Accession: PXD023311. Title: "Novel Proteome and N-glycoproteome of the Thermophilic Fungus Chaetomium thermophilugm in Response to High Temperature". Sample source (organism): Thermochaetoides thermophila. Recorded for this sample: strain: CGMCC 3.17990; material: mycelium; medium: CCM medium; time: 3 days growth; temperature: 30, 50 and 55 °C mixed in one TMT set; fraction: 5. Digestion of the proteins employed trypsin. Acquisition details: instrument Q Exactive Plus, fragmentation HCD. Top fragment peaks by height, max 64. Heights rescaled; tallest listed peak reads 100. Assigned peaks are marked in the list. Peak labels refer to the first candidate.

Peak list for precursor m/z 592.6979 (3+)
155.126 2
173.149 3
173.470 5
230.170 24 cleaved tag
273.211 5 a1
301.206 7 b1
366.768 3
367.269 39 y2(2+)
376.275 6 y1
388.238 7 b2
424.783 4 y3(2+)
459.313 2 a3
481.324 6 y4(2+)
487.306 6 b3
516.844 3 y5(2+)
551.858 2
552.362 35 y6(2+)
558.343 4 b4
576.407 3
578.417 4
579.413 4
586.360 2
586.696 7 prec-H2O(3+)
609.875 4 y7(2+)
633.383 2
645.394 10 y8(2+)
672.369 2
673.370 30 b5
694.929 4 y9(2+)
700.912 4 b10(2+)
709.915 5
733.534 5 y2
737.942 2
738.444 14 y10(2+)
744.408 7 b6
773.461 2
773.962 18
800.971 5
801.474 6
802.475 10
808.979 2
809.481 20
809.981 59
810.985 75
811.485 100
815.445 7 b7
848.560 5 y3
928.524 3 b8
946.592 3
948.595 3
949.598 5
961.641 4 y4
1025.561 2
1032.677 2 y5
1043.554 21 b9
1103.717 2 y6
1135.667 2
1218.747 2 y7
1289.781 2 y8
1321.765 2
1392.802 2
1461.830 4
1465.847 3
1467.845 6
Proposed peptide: [TMT6plex]-ASVADAALDK[TMT6plex]K[TMT6plex] (99%)
PTMs: a TMT 6/10/11-plex tag on the N-terminus, a TMT 6/10/11-plex tag on K10 and a TMT 6/10/11-plex tag on K11
Precursor mass error: -2.4 ppm
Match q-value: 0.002
Protein: Aconitate hydratase, mitochondrial (CTHT_0048840, G0SB45)
Location: 27-37
Protein's organism: Chaetomium thermophilum
Precursor neutral mass: 1775.072 Da
Stretches of unproven order: none